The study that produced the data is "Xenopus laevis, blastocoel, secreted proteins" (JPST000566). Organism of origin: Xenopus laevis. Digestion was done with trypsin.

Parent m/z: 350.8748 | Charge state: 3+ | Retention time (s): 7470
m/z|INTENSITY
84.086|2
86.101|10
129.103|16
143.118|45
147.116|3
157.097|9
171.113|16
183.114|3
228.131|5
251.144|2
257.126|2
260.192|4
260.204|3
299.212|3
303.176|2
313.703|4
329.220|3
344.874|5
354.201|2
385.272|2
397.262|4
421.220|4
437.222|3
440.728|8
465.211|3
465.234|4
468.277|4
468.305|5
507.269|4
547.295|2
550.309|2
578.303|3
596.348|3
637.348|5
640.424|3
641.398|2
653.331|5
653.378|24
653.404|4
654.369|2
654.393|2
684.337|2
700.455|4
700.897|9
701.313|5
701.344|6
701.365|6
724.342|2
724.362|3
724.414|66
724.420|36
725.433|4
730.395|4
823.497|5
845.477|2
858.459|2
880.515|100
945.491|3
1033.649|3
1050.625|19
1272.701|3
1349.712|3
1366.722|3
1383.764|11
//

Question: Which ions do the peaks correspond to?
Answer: 147.116 (y1); 260.192 (y2); 397.262 (y3); 468.305 (y4); 596.348 (y5); 653.378 (y6); 724.414 (y7); 823.497 (y8); 880.515 (y9); 171.113 (b2); 228.131 (b3); 654.369 (b8); 129.103 (y1-18); 354.201 (y7-17^2); 637.348 (b8-17); 143.118 (a2); 344.874 (prec-18^3); 1050.625 (prec); 157.097 (int(GV)); 257.126 (int(AGQ))

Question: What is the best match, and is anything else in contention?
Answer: GLGVAGQAHLK
Chance of being right: 0.99
Other candidates: -
Further peaks fit a co-eluting peptide: KLSESQVHEAFK (4+, m/z 351.44): 329.220 (b3); 730.395 (y6); 858.459 (y7); 945.491 (y8)